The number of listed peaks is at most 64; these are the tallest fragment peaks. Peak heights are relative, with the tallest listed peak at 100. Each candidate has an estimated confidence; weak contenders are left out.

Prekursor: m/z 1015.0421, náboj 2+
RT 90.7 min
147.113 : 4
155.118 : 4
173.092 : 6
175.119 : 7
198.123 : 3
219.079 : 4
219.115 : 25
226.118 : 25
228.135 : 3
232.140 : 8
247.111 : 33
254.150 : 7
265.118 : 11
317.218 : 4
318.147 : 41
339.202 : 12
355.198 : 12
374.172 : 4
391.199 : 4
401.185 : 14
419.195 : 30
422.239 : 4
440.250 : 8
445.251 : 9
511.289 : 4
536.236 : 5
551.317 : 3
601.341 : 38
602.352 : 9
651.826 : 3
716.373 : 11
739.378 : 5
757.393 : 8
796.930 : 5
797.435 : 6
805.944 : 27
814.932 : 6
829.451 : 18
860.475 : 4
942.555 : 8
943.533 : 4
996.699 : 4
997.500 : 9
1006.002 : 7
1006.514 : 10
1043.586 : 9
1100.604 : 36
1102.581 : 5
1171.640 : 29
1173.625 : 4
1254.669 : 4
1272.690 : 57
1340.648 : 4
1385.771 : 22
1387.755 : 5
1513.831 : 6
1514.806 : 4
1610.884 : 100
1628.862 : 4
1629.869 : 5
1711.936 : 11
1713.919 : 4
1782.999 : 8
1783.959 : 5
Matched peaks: y16 at 1610.884, y13 at 1272.690, b3 at 318.147, y6 at 601.341, y11 at 1100.604, b2 at 247.111, b4 at 419.195, y12 at 1171.640, y16 2+ at 805.944, int. PQ at 226.118, a2 at 219.115, y14 at 1385.771, y8 at 829.451, b4-H2O at 401.185, int. PQI at 339.202, b4-CH4SO at 355.198, y17 at 1711.936, y7 at 716.373, y4 at 445.251, y10 at 1043.586, b7 at 757.393, int. TPQI at 440.250, y2 at 232.140, y1 at 175.119, b3-CH4SO at 254.150, y15 at 1513.831, y16-NH3 2+ at 797.435, int. AT at 173.092, b7-H2O at 739.378, a4 at 391.199, y13-H2O at 1254.669, int. PQITA at 511.289, int. PQ-CO at 198.123
Best candidate: M(+15.99)VATPQITAGTILDGVNVGR (confidence 99%)
Modifications: oxidation on M1 | Share of listed intensity explained: 79% | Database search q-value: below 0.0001 | Protein's organism: Mus musculus | Measured neutral mass: 2028.070 Da | Residues whose order the peaks leave open: M1-V2, T11-I12, G15-V16, N17-V18

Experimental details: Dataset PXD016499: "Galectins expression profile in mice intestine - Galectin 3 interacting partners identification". This sample is of Mus musculus origin. Experimental condition: strain: C57BL/6; material: jejunum enterocytes. The peptides result from digestion with trypsin. The data were collected using HCD fragmentation.